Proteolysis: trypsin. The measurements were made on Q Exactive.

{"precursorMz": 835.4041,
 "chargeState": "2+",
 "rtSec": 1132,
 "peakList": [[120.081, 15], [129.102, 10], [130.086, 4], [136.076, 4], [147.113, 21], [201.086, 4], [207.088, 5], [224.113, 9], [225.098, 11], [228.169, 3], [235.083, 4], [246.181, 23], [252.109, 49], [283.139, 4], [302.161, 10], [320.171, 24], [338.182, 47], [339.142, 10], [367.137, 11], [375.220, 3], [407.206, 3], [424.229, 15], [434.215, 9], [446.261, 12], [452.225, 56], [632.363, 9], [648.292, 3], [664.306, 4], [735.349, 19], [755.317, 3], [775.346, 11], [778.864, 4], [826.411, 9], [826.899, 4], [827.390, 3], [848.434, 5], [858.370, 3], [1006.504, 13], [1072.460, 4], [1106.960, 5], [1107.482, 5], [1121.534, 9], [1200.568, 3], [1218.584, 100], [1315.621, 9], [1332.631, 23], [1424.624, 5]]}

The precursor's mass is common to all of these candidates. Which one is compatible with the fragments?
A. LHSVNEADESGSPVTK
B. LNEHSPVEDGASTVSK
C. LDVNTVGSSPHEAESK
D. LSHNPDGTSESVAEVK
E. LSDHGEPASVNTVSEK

Answer: D

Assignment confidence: almost certain, 99%
Identified fragments:
129.102  y1-H2O
130.086  y1-NH3
147.113  y1
201.086  internal-AE
207.088  internal-SH-H2O
224.113  internal-HN-CO
225.098  internal-SH
228.169  y2-H2O
246.181  y2
252.109  internal-HN
320.171  b3-H2O
338.182  b3
339.142  internal-SHN
375.220  y3
424.229  a4
434.215  b4-H2O
446.261  y4
452.225  b4
632.363  y6
648.292  b13++
664.306  b6
735.349  y14++
778.864  y15++
826.899  precursor-NH3++
848.434  y8
1006.504  y10
1121.534  y11
1200.568  y12-H2O
1218.584  y12
1332.631  y13
1424.624  b14